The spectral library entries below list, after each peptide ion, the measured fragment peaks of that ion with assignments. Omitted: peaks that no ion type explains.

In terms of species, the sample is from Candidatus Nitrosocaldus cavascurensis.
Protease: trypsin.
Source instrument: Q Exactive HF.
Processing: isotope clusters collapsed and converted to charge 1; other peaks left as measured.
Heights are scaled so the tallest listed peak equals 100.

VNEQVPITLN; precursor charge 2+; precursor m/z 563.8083
peak 84.0448 5 (imm(E-H2O))
peak 86.0968 100 (imm(L/I))
peak 87.0557 12 (imm(N))
peak 101.0712 6 (imm(Q))
peak 133.0607 57 (y1)
peak 214.1183 12 (b2)
peak 228.1340 9 (y2-H2O)
peak 229.1193 6 (y2-NH3)
peak 246.1450 13 (y2)
peak 294.1806 19 (int PIT-H2O)
peak 312.1910 24 (int PIT)
peak 339.1661 4 (int EQV-H2O)
peak 343.1609 11 (b3)
peak 347.1924 9 (y3)
peak 357.1747 4 (int EQV)
peak 372.1512 16 (int NEQ)
peak 425.2750 6 (int PITL)
peak 454.1927 9 (b4-NH3)
peak 471.2193 36 (b4)
peak 540.3008 4 (y5-NH3)
peak 553.2568 6 (b5-NH3)
peak 557.3289 30 (y5)
peak 570.2877 23 (b5)
Estimated confidence: 99%